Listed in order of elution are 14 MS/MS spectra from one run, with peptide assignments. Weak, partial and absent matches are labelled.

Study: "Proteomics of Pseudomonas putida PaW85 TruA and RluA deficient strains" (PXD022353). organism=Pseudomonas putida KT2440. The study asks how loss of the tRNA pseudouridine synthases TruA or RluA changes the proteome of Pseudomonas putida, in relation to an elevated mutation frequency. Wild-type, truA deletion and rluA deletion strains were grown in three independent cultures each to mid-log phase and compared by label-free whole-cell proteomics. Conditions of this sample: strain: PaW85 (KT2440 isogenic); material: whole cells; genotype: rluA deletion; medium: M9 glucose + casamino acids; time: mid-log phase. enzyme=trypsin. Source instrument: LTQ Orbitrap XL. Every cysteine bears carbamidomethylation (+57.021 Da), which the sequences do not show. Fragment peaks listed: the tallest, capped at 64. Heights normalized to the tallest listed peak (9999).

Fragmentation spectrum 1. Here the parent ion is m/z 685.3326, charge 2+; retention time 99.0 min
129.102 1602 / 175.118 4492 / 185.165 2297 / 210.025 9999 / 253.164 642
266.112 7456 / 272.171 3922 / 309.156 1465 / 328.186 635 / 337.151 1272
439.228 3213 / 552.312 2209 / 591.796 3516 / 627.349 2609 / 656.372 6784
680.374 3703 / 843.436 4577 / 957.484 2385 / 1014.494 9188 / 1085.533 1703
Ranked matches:
1. EGPAGNYQITYR selected as M+1, fairly confident, 85%
2. EGPAGNYQLTYR selected as M+1, doubtful, 15%
Calculated monoisotopic mass: 1367.6470 Da; Matched intensity: 59%; Protein match: PAS/PAC/GAF sensor-containing diguanylate cyclase/phosphodiesterase (PP_1983, Q88LF0); Species: Pseudomonas putida
Matched peaks (top candidate): {"175.118": "y1", "266.112": "b3-H2O", "337.151": "b4-H2O", "439.228": "y3", "552.312": "y4", "591.796": "y10++", "680.374": "y5", "843.436": "y6", "957.484": "y7", "1014.494": "y8", "1085.533": "y9"}

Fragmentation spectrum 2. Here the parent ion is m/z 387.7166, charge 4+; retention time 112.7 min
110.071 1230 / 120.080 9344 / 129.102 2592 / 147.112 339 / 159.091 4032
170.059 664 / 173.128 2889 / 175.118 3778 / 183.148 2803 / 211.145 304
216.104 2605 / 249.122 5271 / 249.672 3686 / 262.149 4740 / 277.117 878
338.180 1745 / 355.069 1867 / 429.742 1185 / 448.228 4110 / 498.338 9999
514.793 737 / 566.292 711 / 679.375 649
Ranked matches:
1. KFIRPSELGAWSR selected as M+1, fairly confident, 90%
Calculated monoisotopic mass: 1545.8416 Da; Matched intensity: 46%; Protein match: Ubiquinone biosynthesis O-methyltransferase (ubiG, Q88M10); Species: Pseudomonas putida
Matched peaks: {"120.080": "imm F", "159.091": "imm W", "175.118": "y1", "216.104": "y3-NH3++", "262.149": "y2", "429.742": "b7++", "448.228": "y3", "514.793": "b9++"}

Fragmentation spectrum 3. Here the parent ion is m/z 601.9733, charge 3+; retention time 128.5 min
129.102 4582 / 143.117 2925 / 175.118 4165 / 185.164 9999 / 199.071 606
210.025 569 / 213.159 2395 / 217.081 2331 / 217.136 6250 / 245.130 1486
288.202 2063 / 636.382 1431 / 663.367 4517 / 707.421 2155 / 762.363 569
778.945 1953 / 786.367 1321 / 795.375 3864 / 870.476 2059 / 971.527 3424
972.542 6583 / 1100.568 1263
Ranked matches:
1. IVSSEDAETYAGYLKR selected as M+2, fairly confident, 90%
Calculated monoisotopic mass: 1800.8894 Da; Matched intensity: 53%; Protein match: Release factor glutamine methyltransferase (prmC, Q88PW4); Species: Pseudomonas putida
Matched peaks: {"175.118": "y1", "185.164": "a2", "199.071": "internal SE-H2O", "213.159": "b2", "217.081": "internal SE", "636.382": "y5", "707.421": "y6", "786.367": "y14-H2O++", "795.375": "y14++", "870.476": "y7", "971.527": "y8", "1100.568": "y9"}

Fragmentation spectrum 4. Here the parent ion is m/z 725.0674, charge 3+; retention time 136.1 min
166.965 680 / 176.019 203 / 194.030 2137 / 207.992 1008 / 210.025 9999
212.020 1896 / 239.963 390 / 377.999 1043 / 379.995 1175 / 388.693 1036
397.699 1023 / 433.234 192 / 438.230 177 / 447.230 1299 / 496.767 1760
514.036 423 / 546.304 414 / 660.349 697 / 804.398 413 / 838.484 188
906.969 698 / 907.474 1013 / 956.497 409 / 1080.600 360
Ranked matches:
1. LRDHGNTVVVIEHNLDVIK selected as M+2, fairly confident, 90%
Calculated monoisotopic mass: 2170.1859 Da; Matched intensity: 29%; Protein match: UvrABC system protein A (uvrA, Q88QK7); Species: Pseudomonas putida
Matched peaks: {"388.693": "b7-H2O++", "397.699": "b7++", "438.230": "b8-H2O++", "447.230": "b8++", "496.767": "b9++", "546.304": "b10++", "838.484": "y7", "906.969": "b16++", "907.474": "b16++ isotope", "956.497": "b17++", "1080.600": "y9"}

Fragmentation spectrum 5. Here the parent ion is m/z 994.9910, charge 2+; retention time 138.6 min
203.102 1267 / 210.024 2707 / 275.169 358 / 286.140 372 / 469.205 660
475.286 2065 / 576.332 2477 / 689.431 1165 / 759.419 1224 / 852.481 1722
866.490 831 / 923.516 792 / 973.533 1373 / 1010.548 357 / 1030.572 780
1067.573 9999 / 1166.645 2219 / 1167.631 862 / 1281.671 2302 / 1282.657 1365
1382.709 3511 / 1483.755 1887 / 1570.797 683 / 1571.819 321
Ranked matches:
1. TTTNSTTDVGSAYLTSLQK selected as M+1, fairly confident, 90%
2. TTTN(deam)STTDVGSAYLTSLQK, doubtful, 10%
Calculated monoisotopic mass: 1986.9746 Da; Matched intensity: 73%; Protein match: Basal-body rod modification protein FlgD (flgD, Q88ER4); Species: Pseudomonas putida
Matched peaks (top candidate): {"203.102": "b2", "275.169": "y2", "286.140": "b3-H2O", "475.286": "y4", "576.332": "y5", "852.481": "y7", "923.516": "y8", "1010.548": "y9", "1067.573": "y10", "1166.645": "y11", "1281.671": "y12", "1382.709": "y13", "1483.755": "y14", "1570.797": "y15"}

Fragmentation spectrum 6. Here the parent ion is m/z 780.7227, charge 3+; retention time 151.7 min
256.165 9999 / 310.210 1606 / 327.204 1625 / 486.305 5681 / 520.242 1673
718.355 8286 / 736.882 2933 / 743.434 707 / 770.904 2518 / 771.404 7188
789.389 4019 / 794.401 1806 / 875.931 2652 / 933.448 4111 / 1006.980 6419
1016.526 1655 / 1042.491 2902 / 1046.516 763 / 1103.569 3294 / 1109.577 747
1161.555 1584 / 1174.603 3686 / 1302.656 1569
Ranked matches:
1. AALAFDYDGLQASGTDEKPLTR selected as M+1, confident, 99%
Calculated monoisotopic mass: 2338.1441 Da; Matched intensity: 63%; Protein match: Helicase SNF2/RAD54 family (PP_2146, Q88KZ3); Species: Pseudomonas putida
Matched peaks: {"256.165": "b3", "327.204": "b4", "486.305": "y4", "736.882": "y14++", "743.434": "y6", "794.401": "y15++", "875.931": "y16++", "933.448": "y17++", "1006.980": "y18++", "1016.526": "y9", "1042.491": "y19++", "1103.569": "y10", "1174.603": "y11", "1302.656": "y12"}

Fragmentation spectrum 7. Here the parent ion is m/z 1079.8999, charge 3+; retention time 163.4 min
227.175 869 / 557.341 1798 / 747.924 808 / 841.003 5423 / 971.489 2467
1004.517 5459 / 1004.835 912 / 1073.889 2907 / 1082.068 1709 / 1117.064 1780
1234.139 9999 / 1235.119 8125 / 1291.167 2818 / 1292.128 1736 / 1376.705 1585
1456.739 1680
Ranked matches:
1. ILVCGLNPHAGEGGHLGREEIDIIEPTLAR selected as M+1, tentative, 55%
Matched peaks: {"227.175": "b2", "557.341": "y5", "1004.517": "b9", "1073.889": "p-NH3+++", "1117.064": "y21++", "1234.139": "y23++", "1291.167": "y24++"}

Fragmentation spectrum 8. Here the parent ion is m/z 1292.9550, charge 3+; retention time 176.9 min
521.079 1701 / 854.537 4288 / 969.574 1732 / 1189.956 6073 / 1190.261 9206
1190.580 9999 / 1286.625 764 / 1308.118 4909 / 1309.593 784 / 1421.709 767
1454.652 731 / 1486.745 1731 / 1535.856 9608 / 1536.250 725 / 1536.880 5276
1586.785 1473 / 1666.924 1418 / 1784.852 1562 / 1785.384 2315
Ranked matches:
1. FCPEGLTVEVKPGTNILELAHDHHIEMESACGGVK selected as M+2, tentative, 50%
2. FCPEGLTVEVKPGTN(deam)ILELAHDHHIEMESACGGVK selected as M+1, doubtful, 5%
Matched peaks (top candidate): {"1286.625": "p-NH3+++", "1308.118": "y24++", "1421.709": "y26++", "1454.652": "y13"}

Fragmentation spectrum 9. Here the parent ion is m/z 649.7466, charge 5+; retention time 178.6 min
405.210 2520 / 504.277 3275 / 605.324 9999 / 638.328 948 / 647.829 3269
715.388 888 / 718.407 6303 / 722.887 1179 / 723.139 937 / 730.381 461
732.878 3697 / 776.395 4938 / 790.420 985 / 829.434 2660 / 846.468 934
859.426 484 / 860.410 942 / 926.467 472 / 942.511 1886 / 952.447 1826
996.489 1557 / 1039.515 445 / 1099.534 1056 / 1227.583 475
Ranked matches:
1. YQRPAVNLPKPWELSGLGQLHEAAQVADR selected as M+1, fairly confident, 90%
Calculated monoisotopic mass: 3242.6949 Da; Matched intensity: 42%; Protein match: Sulfur transfer protein complex, TusD subunit (tusD, Q88FT9); Species: Pseudomonas putida
Matched peaks: {"638.328": "internal PKPWE", "647.829": "y12++", "715.388": "b6", "730.381": "y7", "732.878": "y14++", "776.395": "y15++", "790.420": "b13++", "829.434": "b7", "859.426": "y8", "942.511": "b8", "996.489": "y9"}

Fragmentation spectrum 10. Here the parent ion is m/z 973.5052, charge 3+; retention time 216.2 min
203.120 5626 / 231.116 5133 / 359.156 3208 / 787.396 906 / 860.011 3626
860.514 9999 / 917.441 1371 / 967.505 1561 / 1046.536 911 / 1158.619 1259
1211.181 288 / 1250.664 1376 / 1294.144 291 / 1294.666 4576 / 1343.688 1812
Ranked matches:
1. MVVSGEDVQQGYRLPCLLALSLKPDQ selected as M+2, tentative, 60%
Matched peaks: {"203.120": "a2", "231.116": "b2", "359.156": "y3", "1250.664": "y22++", "1294.144": "y23++", "1343.688": "y24++"}

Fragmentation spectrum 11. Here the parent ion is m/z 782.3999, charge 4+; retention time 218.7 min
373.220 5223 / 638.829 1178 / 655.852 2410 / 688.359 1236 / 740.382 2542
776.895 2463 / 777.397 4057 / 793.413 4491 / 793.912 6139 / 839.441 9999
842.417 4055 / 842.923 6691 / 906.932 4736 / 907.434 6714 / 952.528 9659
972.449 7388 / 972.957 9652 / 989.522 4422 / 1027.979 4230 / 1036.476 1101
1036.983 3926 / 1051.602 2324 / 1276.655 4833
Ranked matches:
1. KFFPGYVLVQM(ox)DMNEGTWHLVKDTPR selected as M+2, leaning, 75%
2. KFFPGYVLVQMDM(ox)NEGTWHLVKDTPR selected as M+2, doubtful, 15%
Protein match: Transcription termination/antitermination protein NusG (nusG, A0A9X8EDU1); Species: Pseudomonas putida
Matched peaks (top candidate): {"373.220": "y3", "740.382": "b6", "776.895": "y13++", "777.397": "p-H2O++++", "839.441": "b7", "842.417": "y14++", "842.923": "y14++ isotope", "952.528": "b8", "1051.602": "b9"}

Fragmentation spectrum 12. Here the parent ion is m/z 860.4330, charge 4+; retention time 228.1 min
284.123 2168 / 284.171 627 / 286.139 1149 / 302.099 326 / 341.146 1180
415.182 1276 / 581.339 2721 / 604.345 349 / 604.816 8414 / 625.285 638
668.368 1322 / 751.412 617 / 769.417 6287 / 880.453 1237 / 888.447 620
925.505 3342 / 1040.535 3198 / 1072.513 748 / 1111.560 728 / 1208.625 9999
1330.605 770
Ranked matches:
1. QVIGDEISDDYIKSFLQFEPADGVTSPSLHK selected as M+3, fairly confident, 85%
Calculated monoisotopic mass: 3434.6882 Da; Matched intensity: 94%; Protein match: Aminopeptidase (PP_0750, Q88PU8); Species: Pseudomonas putida
Matched peaks: {"284.123": "internal PAD", "284.171": "y2", "286.139": "internal IGD", "302.099": "internal GDE", "341.146": "internal PADG", "415.182": "internal IGDE", "581.339": "y5", "604.816": "y12++", "625.285": "b6-NH3", "668.368": "y6", "751.412": "y7-H2O", "769.417": "y7", "925.505": "y9", "1040.535": "y10", "1111.560": "y11", "1208.625": "y12", "1330.605": "b12-H2O"}

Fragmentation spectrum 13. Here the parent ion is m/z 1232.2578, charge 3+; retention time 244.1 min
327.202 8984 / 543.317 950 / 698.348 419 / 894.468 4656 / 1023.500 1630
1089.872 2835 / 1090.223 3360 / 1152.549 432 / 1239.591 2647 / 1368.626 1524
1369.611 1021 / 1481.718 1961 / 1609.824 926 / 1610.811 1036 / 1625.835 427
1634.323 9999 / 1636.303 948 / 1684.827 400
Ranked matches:
1. GRGEQ(deam)LLIDGEVSAALQCWQLESEEPVSSSVYR selected as M+1, doubtful, 30%
2. GRGEQLLIDGEVSAALQ(deam)CWQLESEEPVSSSVYR selected as M+1, doubtful, 20%
3. GRGEQLLIDGEVSAALQCWQ(deam)LESEEPVSSSVYR selected as M+1, doubtful, 20%
4. GRGEQLLIDGEVSAALQCWQLESEEPVSSSVYR selected as M+2, doubtful, 15%
Protein match: RecBCD enzyme subunit RecB (recB, Q88DZ5); Species: Pseudomonas putida
Matched peaks (top candidate): {"698.348": "y6", "894.468": "y8", "1023.500": "y9", "1152.549": "y10", "1239.591": "y11", "1368.626": "y12", "1481.718": "y13", "1610.811": "b16"}

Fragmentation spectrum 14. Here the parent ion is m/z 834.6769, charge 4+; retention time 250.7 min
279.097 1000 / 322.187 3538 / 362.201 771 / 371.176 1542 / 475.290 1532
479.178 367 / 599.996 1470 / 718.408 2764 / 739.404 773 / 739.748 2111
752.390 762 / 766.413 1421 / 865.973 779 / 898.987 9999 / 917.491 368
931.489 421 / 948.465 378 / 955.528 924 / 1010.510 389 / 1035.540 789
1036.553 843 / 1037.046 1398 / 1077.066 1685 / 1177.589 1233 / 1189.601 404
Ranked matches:
1. TANEGWAINPQNELPPILAQVAGDERIDFR selected as M+1, doubtful, 30%
2. TANEGWAINPQNELPPILAQIAGDDRIDFR selected as M+1, doubtful, 30%
Matched peaks (top candidate): {"322.187": "y2", "898.987": "y16++", "955.528": "y17++", "1077.066": "y19++", "1177.589": "y10"}